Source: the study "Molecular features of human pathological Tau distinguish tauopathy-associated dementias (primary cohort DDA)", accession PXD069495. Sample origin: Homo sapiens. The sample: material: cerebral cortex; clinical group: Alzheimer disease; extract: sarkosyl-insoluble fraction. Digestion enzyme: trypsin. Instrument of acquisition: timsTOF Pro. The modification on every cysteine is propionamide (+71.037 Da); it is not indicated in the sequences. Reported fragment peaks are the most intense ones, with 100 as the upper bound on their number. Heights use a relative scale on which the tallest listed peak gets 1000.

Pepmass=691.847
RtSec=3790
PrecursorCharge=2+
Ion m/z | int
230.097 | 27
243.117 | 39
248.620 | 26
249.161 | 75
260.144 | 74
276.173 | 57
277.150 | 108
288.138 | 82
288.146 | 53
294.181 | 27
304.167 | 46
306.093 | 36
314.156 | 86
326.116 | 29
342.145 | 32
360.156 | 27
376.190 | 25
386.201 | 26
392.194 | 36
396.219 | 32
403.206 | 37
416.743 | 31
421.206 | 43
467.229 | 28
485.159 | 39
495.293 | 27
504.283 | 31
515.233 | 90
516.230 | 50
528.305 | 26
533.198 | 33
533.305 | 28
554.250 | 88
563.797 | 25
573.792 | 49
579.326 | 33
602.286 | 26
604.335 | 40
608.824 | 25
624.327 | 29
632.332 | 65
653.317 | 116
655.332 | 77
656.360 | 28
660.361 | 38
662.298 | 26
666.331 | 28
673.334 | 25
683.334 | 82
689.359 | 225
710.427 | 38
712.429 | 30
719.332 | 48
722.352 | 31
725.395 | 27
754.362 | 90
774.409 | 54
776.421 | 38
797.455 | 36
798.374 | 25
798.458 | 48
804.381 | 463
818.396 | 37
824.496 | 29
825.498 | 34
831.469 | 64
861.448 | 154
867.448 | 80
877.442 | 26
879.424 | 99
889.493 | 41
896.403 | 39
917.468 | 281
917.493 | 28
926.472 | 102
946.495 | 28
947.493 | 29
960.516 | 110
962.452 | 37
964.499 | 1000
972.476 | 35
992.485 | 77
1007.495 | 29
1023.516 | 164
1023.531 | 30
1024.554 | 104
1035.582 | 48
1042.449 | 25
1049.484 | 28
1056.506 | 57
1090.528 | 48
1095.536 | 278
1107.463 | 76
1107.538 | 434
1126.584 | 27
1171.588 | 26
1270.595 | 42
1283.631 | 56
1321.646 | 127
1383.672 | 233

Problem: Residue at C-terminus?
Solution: Lysine (K).

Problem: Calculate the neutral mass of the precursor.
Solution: Taking the proton mass 1.00728 off the m/z and then multiplying by 2 gives 1381.679 Da.

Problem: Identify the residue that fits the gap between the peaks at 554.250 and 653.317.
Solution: The step is 99.067; valine (V) has residue mass 99.068 and matches it.

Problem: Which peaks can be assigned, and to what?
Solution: 260.14 a2, 288.14 b2, 421.21 y3-H2O, 516.23 b4, 554.25 y4, 653.32 y5, 655.33 int PLTVDE, 683.33 parent-NH3++, 754.36 y6, 867.45 y7, 946.50 y8-H2O, 947.49 y8-H2O 13C, 964.50 y8, 1095.54 y9

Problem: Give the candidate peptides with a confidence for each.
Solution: ICMPLTVDEYK (confident, 99%)